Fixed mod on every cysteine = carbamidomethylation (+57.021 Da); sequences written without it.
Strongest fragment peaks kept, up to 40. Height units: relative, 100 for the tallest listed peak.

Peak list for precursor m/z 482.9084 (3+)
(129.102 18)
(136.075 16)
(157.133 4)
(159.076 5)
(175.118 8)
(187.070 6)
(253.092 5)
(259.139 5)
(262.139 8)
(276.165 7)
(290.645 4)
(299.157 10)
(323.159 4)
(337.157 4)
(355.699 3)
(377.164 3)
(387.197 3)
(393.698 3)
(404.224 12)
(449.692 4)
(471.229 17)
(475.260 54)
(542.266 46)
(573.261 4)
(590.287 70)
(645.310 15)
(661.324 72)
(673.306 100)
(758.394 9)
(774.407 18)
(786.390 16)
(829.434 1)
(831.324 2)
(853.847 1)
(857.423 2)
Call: QRADAMLADAQTR
ID confidence: high
PTMs: none; Calculated monoisotopic mass: 1445.7045 Da; Share of listed intensity explained: 85%; Protein: Cell wall synthesis protein Wag31 (wag31, A0R006); Organism: Mycolicibacterium smegmatis; Order not shown by the fragments: Q1-D4
Annotation:
* 673.31 = b6
* 661.32 = y6
* 590.29 = y5
* 475.26 = y4
* 542.27 = b5
* 774.41 = y7
* 471.23 = b4
* 786.39 = b7
* 645.31 = a6
* 404.22 = y3
* 758.39 = a7
* 175.12 = y1
* 276.17 = y2
* 187.07 = int(AD)
* 259.14 = y2-NH3
* 159.08 = int(AD-CO)
* 337.16 = b6++
* 573.26 = y5-NH3
* 387.20 = y3-NH3
* 393.70 = b7++
* 857.42 = b8
* 829.43 = a8

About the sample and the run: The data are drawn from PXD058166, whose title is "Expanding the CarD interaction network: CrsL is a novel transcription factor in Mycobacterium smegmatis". The biological material was derived from Mycolicibacterium smegmatis. Anti-FLAG M2 resin immunoprecipitation from lysates, elution with 3x FLAG peptide, tryptic digestion; nanoLC on Acclaim PepMap100 50 cm column coupled to Orbitrap Fusion Lumos, label-free. Conditions of this sample: material: cells; genotype: wild type (untagged); time: stationary phase (24 h); medium: Middlebrook 7H9 with 0.2% glycerol and 0.05% Tween 80; extract: anti-FLAG immunoprecipitation eluate. The proteins underwent trypsin digestion. For these measurements the instrument was Orbitrap Fusion Lumos and fragmentation was done by HCD.